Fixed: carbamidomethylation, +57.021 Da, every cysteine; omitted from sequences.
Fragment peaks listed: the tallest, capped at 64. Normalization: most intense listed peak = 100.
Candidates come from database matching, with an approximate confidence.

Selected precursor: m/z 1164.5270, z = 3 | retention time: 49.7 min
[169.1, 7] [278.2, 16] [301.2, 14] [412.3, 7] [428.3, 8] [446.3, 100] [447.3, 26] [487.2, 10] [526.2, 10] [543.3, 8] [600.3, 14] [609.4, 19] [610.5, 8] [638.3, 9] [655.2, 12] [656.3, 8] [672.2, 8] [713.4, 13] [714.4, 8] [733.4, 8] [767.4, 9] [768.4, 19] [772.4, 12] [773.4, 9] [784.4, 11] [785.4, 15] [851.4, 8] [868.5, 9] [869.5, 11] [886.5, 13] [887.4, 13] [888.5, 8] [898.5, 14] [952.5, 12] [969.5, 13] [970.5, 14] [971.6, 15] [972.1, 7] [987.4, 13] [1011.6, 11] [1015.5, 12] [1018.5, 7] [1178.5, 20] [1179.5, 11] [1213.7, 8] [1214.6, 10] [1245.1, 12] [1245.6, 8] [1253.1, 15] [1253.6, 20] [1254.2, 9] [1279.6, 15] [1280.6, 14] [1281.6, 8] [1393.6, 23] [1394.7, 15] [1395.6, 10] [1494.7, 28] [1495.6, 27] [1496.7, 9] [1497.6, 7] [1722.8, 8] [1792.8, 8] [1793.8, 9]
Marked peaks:
278.2 y(2)
428.3 y(4)-H2O
446.3 y(4)
447.3 y(4)+i
526.2 b(6)-NH3
543.3 b(6)
609.4 y(5)
610.5 y(5)+i
655.2 b(7)-NH3
672.2 b(7)
767.4 b(8)-H2O
768.4 b(8)-NH3
772.4 y(6)
785.4 b(8)
868.5 b(9)-H2O
869.5 b(9)-NH3 or y(7)-H2O
886.5 b(9)
887.4 y(7)
888.5 y(7)+i
969.5 b(10)-H2O
970.5 b(10)-NH3
987.4 b(10)
1018.5 y(8)
1178.5 y(9)
1179.5 y(9)+i
1214.6 a(13)
1253.1 y(22)(2+)
1279.6 y(10)
1280.6 y(10)+i
1393.6 y(11)
1394.7 y(11)+i
1494.7 y(12)
1495.6 y(12)+i
1792.8 y(15)
1793.8 y(15)+i
Match: GNDANAELTTPTGACILANLTNTCMDYYPAMK (confidence 0.99)
Calculated monoisotopic mass: 3490.5513 Da | Intensity explained: 65% | Bond coverage: 16 of 31 | Order not fixed by the main ion series: G1-A6, P11-L17, A18-L20, P29-A30, M31-K32

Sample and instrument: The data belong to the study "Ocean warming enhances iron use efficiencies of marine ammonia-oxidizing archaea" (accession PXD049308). The sample derives from Nitrosopumilus maritimus SCM1. Conditions of this sample: strain: SCM1; material: whole cells; medium: trace metal clean medium with 1 mM ammonia. Digestion enzyme: trypsin. The peptides were measured on Orbitrap Fusion. Fragments were measured at unit resolution, so match them within 0.5 m/z.